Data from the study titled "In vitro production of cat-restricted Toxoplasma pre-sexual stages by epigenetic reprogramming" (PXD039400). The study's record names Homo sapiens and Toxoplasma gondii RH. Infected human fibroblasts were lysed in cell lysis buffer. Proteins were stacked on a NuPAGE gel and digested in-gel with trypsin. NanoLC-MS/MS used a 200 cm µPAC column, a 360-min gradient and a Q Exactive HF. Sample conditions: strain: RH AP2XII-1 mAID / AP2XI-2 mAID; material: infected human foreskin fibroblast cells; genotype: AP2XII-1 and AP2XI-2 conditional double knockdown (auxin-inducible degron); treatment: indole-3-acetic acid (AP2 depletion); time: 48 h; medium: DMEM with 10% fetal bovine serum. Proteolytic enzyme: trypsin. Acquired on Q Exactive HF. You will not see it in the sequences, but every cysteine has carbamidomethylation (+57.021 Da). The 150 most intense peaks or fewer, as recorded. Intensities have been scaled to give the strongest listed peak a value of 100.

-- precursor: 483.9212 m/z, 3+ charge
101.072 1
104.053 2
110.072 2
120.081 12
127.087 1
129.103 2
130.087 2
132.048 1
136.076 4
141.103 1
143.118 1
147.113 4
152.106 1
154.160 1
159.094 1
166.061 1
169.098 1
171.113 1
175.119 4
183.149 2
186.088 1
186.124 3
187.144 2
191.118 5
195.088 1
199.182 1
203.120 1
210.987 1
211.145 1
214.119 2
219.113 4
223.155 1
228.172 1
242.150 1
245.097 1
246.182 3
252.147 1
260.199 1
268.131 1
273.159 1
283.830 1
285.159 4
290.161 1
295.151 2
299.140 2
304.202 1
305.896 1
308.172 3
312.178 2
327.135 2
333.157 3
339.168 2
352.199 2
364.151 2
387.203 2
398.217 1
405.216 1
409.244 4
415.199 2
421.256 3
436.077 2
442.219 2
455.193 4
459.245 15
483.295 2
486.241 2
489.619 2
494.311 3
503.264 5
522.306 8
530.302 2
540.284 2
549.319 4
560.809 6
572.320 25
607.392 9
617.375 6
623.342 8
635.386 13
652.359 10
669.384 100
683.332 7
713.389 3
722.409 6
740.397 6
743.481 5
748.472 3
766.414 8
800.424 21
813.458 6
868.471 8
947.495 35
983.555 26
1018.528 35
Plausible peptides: {"FANVAFMPLFHR": "99%"}
Calculated mass: 1448.7387 Da
Precursor error: +2.1 ppm
Bonds covered: 9 of 11
Explained peaks: 104.053 (imm M), 110.072 (imm H), 120.081 (imm F), 143.118 (internal-VA-CO), 171.113 (internal-VA), 175.119 (y1), 183.149 (internal-PL-CO), 186.088 (internal-AN), 186.124 (internal-NV-CO), 191.118 (a2), 211.145 (internal-PL), 214.119 (internal-NV), 219.113 (b2), 295.151 (y2-NH3), 312.178 (y2), 333.157 (b3), 398.217 (internal-LFH), 415.199 (b4-NH3), 442.219 (y3-NH3), 459.245 (y3), 486.241 (b5-NH3), 503.264 (b5), 652.359 (y5-NH3), 669.384 (y5), 800.424 (y6), 947.495 (y7), 1018.528 (y8)
Likely also present: LTLHGLLQYYVK [z=3] - 147.113 (y1), 246.182 (y2), 409.244 (y3), 522.306 (b5), 635.386 (b6), 748.472 (b7), 983.555 (y8)